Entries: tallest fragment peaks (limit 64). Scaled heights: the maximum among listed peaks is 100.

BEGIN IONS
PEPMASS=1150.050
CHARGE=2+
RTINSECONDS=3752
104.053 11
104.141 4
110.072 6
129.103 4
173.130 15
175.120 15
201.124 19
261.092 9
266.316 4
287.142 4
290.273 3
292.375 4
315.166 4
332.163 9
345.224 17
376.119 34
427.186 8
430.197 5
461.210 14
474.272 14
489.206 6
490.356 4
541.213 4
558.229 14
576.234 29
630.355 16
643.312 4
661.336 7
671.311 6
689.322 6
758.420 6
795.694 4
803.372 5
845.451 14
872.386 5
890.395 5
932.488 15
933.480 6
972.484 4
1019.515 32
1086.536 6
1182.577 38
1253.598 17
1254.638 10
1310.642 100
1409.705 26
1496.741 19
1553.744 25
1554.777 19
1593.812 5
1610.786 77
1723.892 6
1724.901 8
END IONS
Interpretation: SLMEDIGGSVGAYSSSQGVEGIR
Chance of being right: 0.99
Mods: none
Chemical formula: C95H155N27O37S
Theoretical neutral mass: 2298.0798 Da
Explained intensity: 85%
Backbone bonds with an ion: 19 of 22
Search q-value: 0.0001
Source protein: Alanine aminotransferase, mitochondrial (ALT1, P52893)
Residues: 209-231
Species: Saccharomyces cerevisiae
Measured neutral mass: 2298.085 Da
Order not fixed by the main ion series: S1-L2, G18-V19, G21-I22
Peak assignments:
1310.642 → y13
1610.786 → y17
1182.577 → y11
376.119 → int. MED
1019.515 → y10
576.234 → b5
1409.705 → y14
1553.744 → y16
201.124 → b2
1496.741 → y15
345.224 → y3
1253.598 → y12
630.355 → y6
932.488 → y9
175.120 → y1
173.130 → a2
558.229 → b5-H2O
845.451 → y8
461.210 → b4
474.272 → y4
104.053 → imm M
332.163 → b3
261.092 → int. ME
1724.901 → y18 13C
758.420 → y7
671.311 → b6-H2O
1723.892 → y18
689.322 → b6
489.206 → int. LMED
803.372 → b8
890.395 → b9
872.386 → b9-H2O
315.166 → int. IGGS

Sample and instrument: The sample was obtained from Saccharomyces cerevisiae. Conditions of this sample: material: mitochondria; genotype: fmp40 deletion; method: Orbitrap Exploris 480, DDA positive mode. Protein digestion was performed with trypsin. Ion dissociation was performed by HCD.